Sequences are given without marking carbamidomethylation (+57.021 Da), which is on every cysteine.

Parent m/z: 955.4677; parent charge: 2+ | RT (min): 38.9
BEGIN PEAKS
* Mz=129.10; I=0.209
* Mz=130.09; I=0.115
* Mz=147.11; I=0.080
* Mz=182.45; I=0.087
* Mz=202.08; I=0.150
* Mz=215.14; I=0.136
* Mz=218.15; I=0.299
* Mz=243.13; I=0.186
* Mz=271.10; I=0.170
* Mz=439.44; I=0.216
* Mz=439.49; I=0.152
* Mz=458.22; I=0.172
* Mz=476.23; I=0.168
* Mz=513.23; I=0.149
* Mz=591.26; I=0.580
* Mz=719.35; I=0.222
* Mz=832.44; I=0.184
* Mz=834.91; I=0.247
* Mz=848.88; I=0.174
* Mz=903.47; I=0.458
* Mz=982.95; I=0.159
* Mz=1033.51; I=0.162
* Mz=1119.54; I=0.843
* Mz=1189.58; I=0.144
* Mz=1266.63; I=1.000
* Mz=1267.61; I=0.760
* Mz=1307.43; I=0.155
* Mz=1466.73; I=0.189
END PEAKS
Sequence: LENSSLFSQ[Deamidated]ALKDEEAK
Confidence: high
Other candidates: none close
PTMs: deamidation on Q9; Calculated mass: 1908.9317 Da; Matched intensity: 68%; Cleavages seen: 11 of 16; Protein match: Coiled-coil domain-containing protein 89 (CCDC89, Q8N998); Position in protein: 159-175; Species: Homo sapiens; Observed mass: 1908.921 Da; Stretches of unproven order: L1-E2, N3-S4, S5-L6, S8-Q9
Marked peaks: y1-H2O+ 129.10 | y1-NH3+ 130.09 | y1+ 147.11 | int NS 202.08 | a2+ 215.14 | y2+ 218.15 | b2+ 243.13 | y4-H2O+ 458.22 | y4+ 476.23 | b5-H2O+ 513.23 | y5+ 591.26 | y6+ 719.35 | y7+ 832.44 | y8+ 903.47 | y10+ 1119.54 | y11+ 1266.63 | y13+ 1466.73

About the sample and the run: The sample is from Homo sapiens. Protein digestion was performed with trypsin. Which fragmentation method? HCD.